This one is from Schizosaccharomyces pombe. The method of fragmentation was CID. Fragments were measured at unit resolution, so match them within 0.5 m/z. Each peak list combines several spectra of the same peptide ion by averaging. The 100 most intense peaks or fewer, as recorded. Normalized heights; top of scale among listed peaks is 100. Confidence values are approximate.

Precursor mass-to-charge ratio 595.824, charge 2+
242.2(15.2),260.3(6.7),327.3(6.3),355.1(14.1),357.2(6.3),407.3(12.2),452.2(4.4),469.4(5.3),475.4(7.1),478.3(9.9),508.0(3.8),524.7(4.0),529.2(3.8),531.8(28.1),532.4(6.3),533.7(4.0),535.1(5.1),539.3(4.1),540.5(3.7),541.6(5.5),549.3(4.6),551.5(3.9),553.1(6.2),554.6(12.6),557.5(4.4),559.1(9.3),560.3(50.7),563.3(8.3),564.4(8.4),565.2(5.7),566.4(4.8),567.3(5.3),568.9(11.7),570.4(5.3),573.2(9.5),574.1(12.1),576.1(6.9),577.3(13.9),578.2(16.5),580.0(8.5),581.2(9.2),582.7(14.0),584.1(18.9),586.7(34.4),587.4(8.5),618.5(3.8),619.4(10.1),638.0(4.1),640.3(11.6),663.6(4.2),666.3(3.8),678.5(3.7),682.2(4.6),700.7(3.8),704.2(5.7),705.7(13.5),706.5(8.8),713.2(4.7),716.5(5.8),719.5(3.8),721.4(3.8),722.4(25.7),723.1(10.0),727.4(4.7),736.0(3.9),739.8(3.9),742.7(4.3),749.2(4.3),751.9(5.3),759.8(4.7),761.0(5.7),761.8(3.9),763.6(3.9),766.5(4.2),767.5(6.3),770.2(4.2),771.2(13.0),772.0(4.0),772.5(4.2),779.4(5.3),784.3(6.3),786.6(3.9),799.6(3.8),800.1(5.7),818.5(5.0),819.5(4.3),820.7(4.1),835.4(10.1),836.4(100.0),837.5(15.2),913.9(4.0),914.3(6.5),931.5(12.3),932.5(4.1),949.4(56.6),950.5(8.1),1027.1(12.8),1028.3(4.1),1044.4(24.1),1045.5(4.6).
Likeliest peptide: GAIINEDAFIK
Match probability: 99%
Other contenders: -
Modified residues: none; Formula: C54H87N13O17; Calculated mass: 1189.6343 Da; Protein's organism: Schizosaccharomyces pombe; Stretches of unproven order: G1-A2, E6-D7
Peak identities:
- 260.3: y2
- 407.3: y3
- 478.3: y4
- 722.4: y6
- 836.4: y7
- 949.4: y8
- 531.8: y9++
- 242.2: b3
- 355.1: b4
- 469.4: b5
- 784.3: b8
- 931.5: b9
- 1044.4: b10
- 818.5: y7-H2O
- 581.2: b6-NH3
- 327.3: a4
- 586.7: prec-H2O++
- 837.5: y7 13C
- 950.5: y8 13C